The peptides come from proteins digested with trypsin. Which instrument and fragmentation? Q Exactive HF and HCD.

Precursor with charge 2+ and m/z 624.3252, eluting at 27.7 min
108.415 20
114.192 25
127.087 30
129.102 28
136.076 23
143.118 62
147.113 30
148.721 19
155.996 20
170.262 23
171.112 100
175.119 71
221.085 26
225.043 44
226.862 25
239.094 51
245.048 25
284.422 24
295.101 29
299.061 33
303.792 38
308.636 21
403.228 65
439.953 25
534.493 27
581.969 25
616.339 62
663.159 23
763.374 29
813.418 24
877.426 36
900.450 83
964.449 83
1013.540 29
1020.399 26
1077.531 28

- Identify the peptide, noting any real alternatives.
  VALSNM(ox)NVIDR
Confidence: high, 99%
Runners-up: none close

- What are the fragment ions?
  143.118 a2, 171.112 b2, 175.119 y1, 403.228 y3, 616.339 y5, 763.374 y6, 813.418 y7-CH4SO, 900.450 y8-CH4SO, 964.449 y8, 1013.540 y9-CH4SO, 1077.531 y9